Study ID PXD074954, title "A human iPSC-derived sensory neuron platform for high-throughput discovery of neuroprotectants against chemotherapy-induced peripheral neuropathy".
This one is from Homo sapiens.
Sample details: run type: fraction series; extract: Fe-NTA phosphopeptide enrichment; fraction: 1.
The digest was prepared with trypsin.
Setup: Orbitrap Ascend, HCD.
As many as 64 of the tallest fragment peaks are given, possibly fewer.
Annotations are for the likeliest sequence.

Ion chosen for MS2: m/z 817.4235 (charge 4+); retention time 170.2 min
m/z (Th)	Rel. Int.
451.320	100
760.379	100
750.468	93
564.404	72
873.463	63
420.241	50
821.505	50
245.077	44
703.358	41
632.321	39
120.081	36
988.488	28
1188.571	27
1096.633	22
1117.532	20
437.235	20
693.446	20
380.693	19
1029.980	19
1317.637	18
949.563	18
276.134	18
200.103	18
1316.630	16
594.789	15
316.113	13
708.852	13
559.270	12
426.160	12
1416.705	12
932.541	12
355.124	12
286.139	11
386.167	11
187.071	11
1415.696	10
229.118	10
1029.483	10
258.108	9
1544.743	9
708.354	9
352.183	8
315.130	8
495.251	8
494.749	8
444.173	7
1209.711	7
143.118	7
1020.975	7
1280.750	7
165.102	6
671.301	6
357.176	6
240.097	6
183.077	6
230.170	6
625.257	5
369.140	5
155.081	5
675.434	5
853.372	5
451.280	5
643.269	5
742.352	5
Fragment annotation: y1 (451.320); y2 (564.404); y3 (693.446); y4 (750.468); y5 (821.505); y6 (949.563); y7 (1096.633); y8 (1209.711); y9 (1280.750); b1 (420.241); b3 (632.321); b4 (703.358); b5 (760.379); b6 (873.463); b7 (988.488); b8 (1117.532); b9 (1188.571); b10 (1316.630); b11 (1415.696); b12 (1544.743); y3-H2O (675.434); y6-NH3 (932.541); DA internal (187.071); AQ internal (200.103); ID internal (229.118); EQ-H2O internal (240.097); DE internal (245.077); EQ internal (258.108); FQ internal (276.134); GID internal (286.139); QDA internal (315.130); DEA internal (316.113); QVE internal (357.176); DAQA internal (386.167); DEAQ internal (444.173); F immonium (120.081); b10 isotope (1317.637); b11 isotope (1416.705)
Ranking: {"[+304.2071]-DPDAGIDEAQVEQDAQALFQAGELK[+304.2071]": 0.99}
Calculated mass: 3265.6600 Da | Cleavages seen: 20 of 24 | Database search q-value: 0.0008 | Species: Homo sapiens